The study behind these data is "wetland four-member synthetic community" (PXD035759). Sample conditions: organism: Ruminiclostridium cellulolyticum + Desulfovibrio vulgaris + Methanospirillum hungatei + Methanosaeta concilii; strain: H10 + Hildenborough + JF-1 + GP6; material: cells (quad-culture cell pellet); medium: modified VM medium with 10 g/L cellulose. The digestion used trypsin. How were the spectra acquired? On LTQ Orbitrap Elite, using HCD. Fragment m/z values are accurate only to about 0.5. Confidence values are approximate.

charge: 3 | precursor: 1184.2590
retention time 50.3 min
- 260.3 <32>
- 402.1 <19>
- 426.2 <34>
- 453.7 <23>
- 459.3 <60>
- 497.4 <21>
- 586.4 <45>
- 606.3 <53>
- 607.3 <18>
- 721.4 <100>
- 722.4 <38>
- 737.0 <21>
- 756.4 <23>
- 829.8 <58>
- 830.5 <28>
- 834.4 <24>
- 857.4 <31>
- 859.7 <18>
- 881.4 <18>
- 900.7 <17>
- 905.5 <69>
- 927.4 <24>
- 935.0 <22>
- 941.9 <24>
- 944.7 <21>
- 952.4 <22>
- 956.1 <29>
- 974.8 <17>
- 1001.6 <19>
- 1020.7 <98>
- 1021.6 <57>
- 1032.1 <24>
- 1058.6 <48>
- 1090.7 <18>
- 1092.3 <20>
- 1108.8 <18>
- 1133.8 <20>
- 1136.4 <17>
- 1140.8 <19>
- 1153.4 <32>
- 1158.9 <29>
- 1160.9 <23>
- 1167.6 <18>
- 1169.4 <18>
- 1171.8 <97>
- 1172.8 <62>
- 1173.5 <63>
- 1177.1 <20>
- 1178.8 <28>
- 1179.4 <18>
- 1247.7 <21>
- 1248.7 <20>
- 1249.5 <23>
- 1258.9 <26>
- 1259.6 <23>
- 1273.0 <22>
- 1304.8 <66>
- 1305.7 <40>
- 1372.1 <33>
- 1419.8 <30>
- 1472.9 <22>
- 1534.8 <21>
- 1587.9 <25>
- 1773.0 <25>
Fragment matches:
260.3 y2
459.3 y4
606.3 y5
721.4 y6
834.4 y7
905.5 y8
1020.7 y9
1133.8 y10
1247.7 y11
1304.8 y12
1419.8 y13
1090.7 y20^2
426.2 b4
756.4 b7
857.4 b8
944.7 b9
1058.6 b10
1171.8 b11
586.4 b11^2
1258.9 b12
1472.9 b14
737.0 b14^2
829.8 b16^2
1773.0 b17
952.4 b18^2
607.3 y5+i
722.4 y6+i
1021.6 y9+i
1172.8 b11+i
1248.7 y11+i
1305.7 y12+i
Proposed peptide: KAILTQTTSNISLTNADMNNDGNIDAIDFAQLK (99%)
Formula: C150H248N42O55S | Calculated mass: 3549.7621 Da | Precursor error: -1.9 ppm | Intensity explained: 63% | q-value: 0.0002